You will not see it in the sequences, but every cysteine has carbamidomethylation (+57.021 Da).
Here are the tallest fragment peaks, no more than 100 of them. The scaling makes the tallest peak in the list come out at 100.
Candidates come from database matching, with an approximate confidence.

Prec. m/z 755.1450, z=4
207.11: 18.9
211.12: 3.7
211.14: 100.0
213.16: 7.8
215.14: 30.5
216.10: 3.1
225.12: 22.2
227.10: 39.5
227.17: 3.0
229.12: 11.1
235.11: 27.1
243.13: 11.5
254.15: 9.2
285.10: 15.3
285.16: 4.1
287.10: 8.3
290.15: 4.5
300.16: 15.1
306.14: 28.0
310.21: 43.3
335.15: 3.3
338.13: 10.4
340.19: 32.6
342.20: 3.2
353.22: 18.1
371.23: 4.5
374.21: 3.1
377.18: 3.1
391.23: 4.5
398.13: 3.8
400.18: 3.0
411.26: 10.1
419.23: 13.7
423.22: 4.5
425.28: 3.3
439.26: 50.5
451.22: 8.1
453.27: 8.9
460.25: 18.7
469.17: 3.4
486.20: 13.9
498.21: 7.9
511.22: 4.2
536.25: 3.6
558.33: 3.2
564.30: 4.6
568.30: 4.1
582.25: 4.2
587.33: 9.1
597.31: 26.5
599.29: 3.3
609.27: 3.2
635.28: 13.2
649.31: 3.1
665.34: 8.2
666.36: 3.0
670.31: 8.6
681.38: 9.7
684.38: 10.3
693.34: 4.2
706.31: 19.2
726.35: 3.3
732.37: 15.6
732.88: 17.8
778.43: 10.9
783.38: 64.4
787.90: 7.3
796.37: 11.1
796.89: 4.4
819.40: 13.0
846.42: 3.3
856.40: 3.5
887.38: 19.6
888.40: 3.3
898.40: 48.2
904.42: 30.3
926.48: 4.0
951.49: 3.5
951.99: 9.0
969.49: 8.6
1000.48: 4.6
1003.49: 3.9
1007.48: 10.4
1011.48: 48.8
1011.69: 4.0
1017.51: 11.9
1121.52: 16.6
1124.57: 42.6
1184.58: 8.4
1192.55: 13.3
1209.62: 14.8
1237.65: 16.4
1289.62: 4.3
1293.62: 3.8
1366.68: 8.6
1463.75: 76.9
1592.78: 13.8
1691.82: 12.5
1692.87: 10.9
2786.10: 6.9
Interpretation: YAAIAQDNGLVPIVEPEILLDGEHGIDR, probability 99%
Mods: none
Share of listed intensity explained: 70%
Bonds covered: 19 of 27
Peaks accounted for: 211.14 internal-PI, 1463.75 y13, 783.38 y7, 439.26 internal-PIVE, 1011.48 y9, 898.40 y8, 310.21 internal-LVP, 1124.57 y10, 227.10 internal-EP, 340.19 internal-PEI, 215.14 internal-EI-28, 904.42 b9, 306.14 b3, 235.11 b2, 597.31 y5, 225.12 internal-EI-18, 887.38 b9-17, 207.11 a2, 460.25 y4, 732.88 y13^2+ 13C, 1237.65 y11, 732.37 y13^2+, 1592.78 y14, 419.23 b4, 1017.51 b10, 243.13 internal-EI, 229.12 internal-VE, 681.38 internal-PEILLD, 453.27 internal-PEIL, 1366.68 y12, 287.10 internal-DNG, 665.34 internal-PIVEPE, 213.16 internal-LV, 787.90 y14-18^2+, 1000.48 b10-17, 391.23 a4, 290.15 y2, 796.89 y14^2+, 285.16 internal-NGL, 951.49 y17^2+, 846.42 y15^2+, 726.35 y6, 342.20 internal-IVE, 400.18 internal-DNGL, 227.17 internal-IL

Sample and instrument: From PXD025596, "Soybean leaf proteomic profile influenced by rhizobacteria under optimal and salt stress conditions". The sample comes from Glycine max. Sample details: material: leaf; setting: growth chamber, vermiculite; time: 28 days after planting. Enzyme: trypsin. The instrument in this experiment was Q Exactive HF.